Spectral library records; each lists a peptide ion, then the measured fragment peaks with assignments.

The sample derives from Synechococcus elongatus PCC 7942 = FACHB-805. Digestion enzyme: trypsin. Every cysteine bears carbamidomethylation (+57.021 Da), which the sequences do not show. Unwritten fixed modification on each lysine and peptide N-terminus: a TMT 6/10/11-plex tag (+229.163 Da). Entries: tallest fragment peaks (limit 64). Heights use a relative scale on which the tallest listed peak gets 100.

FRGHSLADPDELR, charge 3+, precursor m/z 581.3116
110.072 <23> imm. H;
112.087 <6> imm. R-NH3;
115.087 <6>;
116.071 <7>;
158.093 <19> y1-NH3;
159.998 <6>;
173.129 <5>;
173.149 <5>;
175.119 <53> y1;
185.092 <6> int DP-CO;
200.096 <5>;
213.087 <7> int DP;
230.170 <80> intact tag;
244.150 <5>;
245.181 <27>;
246.165 <7>;
247.197 <7>;
248.181 <100>;
262.184 <90>;
263.192 <31>;
267.174 <7> b2^2;
271.177 <8> y2-NH3;
288.203 <46> y2;
302.432 <5>;
341.703 <25>;
342.130 <13> int PDE;
355.701 <15> b4-NH3^2;
376.214 <5>;
385.219 <9>;
390.211 <12>;
393.732 <7>;
399.217 <21> b5-NH3^2;
399.234 <5> y3-H2O;
407.730 <13> b5^2;
417.246 <41> y3;
423.227 <8>;
432.755 <6>;
450.275 <18>;
464.273 <9> b6^2;
485.793 <5>;
499.791 <11> b7^2;
521.311 <6>;
548.794 <6> b8-NH3^2;
549.293 <7> b8-NH3^2 isotope;
549.383 <45>;
549.828 <8>;
557.304 <82> b8^2;
563.303 <23>;
573.334 <13> b3-NH3;
612.297 <6> y5-NH3;
629.326 <92> y5;
663.343 <19> b10^2;
675.584 <5>;
727.865 <7> b11^2;
789.440 <5>;
792.402 <5>;
793.399 <6>;
815.389 <6> y7;
928.471 <5> y8;
955.473 <5>;
956.480 <5>;
957.477 <8>;
959.484 <11>;
1015.507 <5> y9
Confidence: 0.99

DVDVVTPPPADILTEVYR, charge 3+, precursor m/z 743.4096
110.072 <17>;
120.081 <42>;
136.076 <23> imm. Y;
141.102 <8>;
143.118 <11>;
158.093 <9> y1-NH3;
171.113 <10>;
175.119 <39> y1;
183.113 <8>;
197.129 <11>;
199.108 <18>;
201.124 <11>;
227.103 <26>;
230.171 <54> intact tag;
248.181 <56>;
254.150 <22>;
284.124 <16> int PAD;
286.140 <11>;
331.218 <11>;
345.197 <11> b1;
374.138 <12>;
376.276 <25>;
381.177 <14> int PPAD;
402.246 <22>;
457.176 <8>;
459.277 <32>;
489.360 <11>;
515.331 <17>;
544.366 <14>;
559.293 <100> b3;
560.397 <11>;
572.361 <61>;
628.414 <41>;
630.364 <10> a4;
637.343 <38> y11^2;
658.361 <72> b4;
667.342 <13> y5;
685.445 <46>;
688.457 <8>;
726.434 <11>;
727.483 <16>;
757.429 <38> b5;
780.425 <16> y6;
814.448 <11>;
827.554 <10>;
828.529 <22>;
831.445 <10>;
840.465 <24> b6-H2O;
855.551 <27>;
858.477 <20> b6;
893.510 <23> y7;
911.568 <22>;
938.588 <17>;
956.598 <18>;
1008.536 <14> y8;
1009.624 <10>;
1027.636 <10>;
1040.610 <12>;
1079.572 <16> y9;
1137.664 <56>;
1176.627 <50> y10;
1201.661 <12>;
1273.680 <28> y11;
1370.731 <14> y12
Confidence: 0.99

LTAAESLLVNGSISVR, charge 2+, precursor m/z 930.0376
110.072 <18>;
112.088 <5> imm. R-NH3;
120.081 <24>;
136.076 <22>;
141.102 <4>;
155.082 <6>;
157.134 <6>;
158.093 <7> y1-NH3;
159.092 <10>;
169.097 <6>;
169.134 <5>;
173.129 <5>;
173.150 <7>;
175.119 <32> y1;
183.149 <10>;
185.129 <5>;
186.153 <5>;
188.160 <6>;
197.129 <7>;
198.087 <6>;
199.108 <5>;
201.123 <7>;
211.144 <6>;
213.087 <4>;
226.119 <5>;
227.103 <6>;
230.171 <100> intact tag;
248.181 <30>;
276.671 <8>;
280.166 <15>;
315.260 <15> a1;
316.165 <5>;
322.188 <27>;
329.239 <6>;
343.254 <23> b1;
345.197 <5>;
367.724 <14>;
376.276 <28>;
376.729 <7>;
433.297 <6>;
444.303 <10> b2;
455.282 <39>;
458.282 <4>;
473.328 <7>;
515.339 <10> b3;
586.376 <7> b4;
618.357 <37> y6;
637.427 <4>;
638.372 <6>;
665.419 <11>;
715.417 <8> b5;
733.385 <6>;
734.440 <31>;
752.451 <25>;
802.452 <9> b6;
865.538 <6>;
915.536 <10> b7;
936.574 <8>;
1028.620 <9> b8;
1051.487 <5>;
1145.658 <5>;
1517.825 <11>;
1702.949 <9>;
1704.951 <10>
Confidence: 0.99

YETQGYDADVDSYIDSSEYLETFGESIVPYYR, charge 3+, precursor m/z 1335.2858
120.081 <3> imm. F;
136.076 <31> imm. Y;
158.093 <3> y1-NH3;
175.119 <17> y1;
187.072 <3> int DA;
213.087 <2>;
217.082 <3> int SE;
221.129 <3>;
230.171 <8> intact tag;
233.129 <8> int PY-CO;
243.134 <3> int LE;
249.160 <6> int YI-CO;
261.124 <8> int PY;
277.155 <4> int YI;
302.099 <4> int DAD;
321.156 <9> y2-NH3;
334.140 <3> int FGE;
338.183 <6> y2;
348.119 <3> int DSY-H2O;
366.130 <3> int DSY;
380.146 <3> int SEY;
393.234 <5> b1;
401.131 <3>;
424.187 <2> int PYY;
479.215 <3> int DSYI;
484.220 <3> y3-NH3;
522.184 <2>;
522.277 <9> b2;
579.269 <3>;
581.272 <12> y4-NH3;
598.299 <100> y4;
623.324 <7> b3;
636.783 <3>;
686.318 <4>;
697.367 <20> y5;
723.387 <3> a4;
751.383 <16> b4;
808.405 <11> b5;
810.452 <4> y6;
897.484 <14> y7;
943.474 <4> a6;
971.468 <13> b6;
1026.527 <4> y8;
1083.548 <17> y9;
1086.495 <19> b7;
1157.533 <9> b8;
1230.617 <8> y10;
1272.559 <25> b9;
1331.665 <10> y11;
1371.629 <11> b10;
1460.706 <8> y12;
1486.655 <13> b11;
1555.674 <7> b12-H2O;
1573.685 <6> b12;
1573.800 <3> y13;
1574.801 <3> y13 isotope;
1708.756 <3>;
1718.736 <3> b13-H2O;
1736.725 <5>;
1737.755 <5>;
1849.838 <4> b14;
1964.867 <3> b15;
1965.868 <5> b15 isotope;
2155.995 <3>
Confidence: 0.99

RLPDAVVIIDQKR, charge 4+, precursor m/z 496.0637
110.072 <4>;
115.087 <2>;
120.081 <3>;
173.150 <2>;
175.119 <8> y1;
176.115 <3>;
186.153 <2>;
188.160 <3>;
192.157 <2>;
193.639 <3> b1^2;
194.136 <3>;
213.071 <2>;
213.079 <9>;
230.170 <100> intact tag;
233.196 <2>;
234.199 <3>;
236.184 <2>;
245.181 <2>;
247.197 <25>;
248.181 <23>;
256.149 <11>;
270.181 <2> int AVV;
273.176 <2>;
273.212 <69>;
289.171 <7>;
296.122 <2>;
320.229 <6>;
330.721 <16> y3^2;
337.297 <4>;
356.221 <24> b4^2;
363.259 <2>;
364.202 <2>;
369.244 <2>;
371.176 <5>;
376.207 <2>;
376.275 <2>;
377.226 <2>;
391.740 <4> b5^2;
397.224 <4>;
424.299 <37>;
427.277 <4>;
441.274 <6> b6^2;
444.777 <2> y5^2;
476.811 <3>;
477.822 <2>;
482.329 <6> b2-NH3;
490.808 <9> b7^2;
501.318 <5> y6^2;
504.354 <2>;
547.350 <3> b8^2;
550.854 <8> y7^2;
600.389 <3> y8^2;
608.707 <3>;
609.711 <3>;
635.905 <6> y9^2;
661.406 <3> b10^2;
693.418 <2> y10^2;
694.410 <4> b4-NH3;
711.435 <2> b4;
741.947 <2> y11^2;
765.445 <3> b5-NH3;
837.539 <3>;
881.541 <3> b6;
980.610 <2> b7
Confidence: 0.99

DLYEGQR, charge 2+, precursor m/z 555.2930
110.072 <8>;
112.087 <16> imm. R-NH3;
114.119 <6>;
115.087 <5>;
116.071 <7>;
136.076 <16> imm. Y;
158.092 <14> y1-NH3;
159.998 <6>;
169.061 <5>;
173.150 <10>;
175.112 <7>;
175.119 <59> y1;
186.088 <8>;
186.153 <9>;
188.119 <6>;
188.160 <7>;
192.118 <7>;
213.136 <23>;
213.145 <15>;
230.170 <80> intact tag;
232.188 <8>;
245.181 <12>;
246.165 <5>;
247.196 <15>;
248.181 <100>;
269.124 <7>;
273.213 <8>;
293.112 <5>;
297.119 <5>;
308.156 <5>;
326.145 <15>;
343.172 <5> y3-NH3;
345.197 <38> b1;
360.199 <27> y3;
365.200 <5>;
410.257 <5>;
430.286 <11> a2;
440.245 <39>;
458.281 <43> b2;
489.243 <5> y4;
510.334 <14>;
511.337 <36>;
523.370 <29>;
537.263 <11>;
537.384 <11>;
546.289 <7> prec-H2O^2;
593.351 <9> a3;
621.345 <36> b3;
635.876 <5>;
652.305 <9> y5;
722.390 <7> a4;
750.387 <26> b4;
753.932 <6>;
754.935 <7>;
765.389 <36> y6;
807.409 <18> b5;
824.432 <5>;
880.416 <9>;
891.618 <6>;
907.473 <6> a6;
935.470 <5> b6;
937.443 <5>;
952.454 <20>;
955.460 <55>
Confidence: 0.99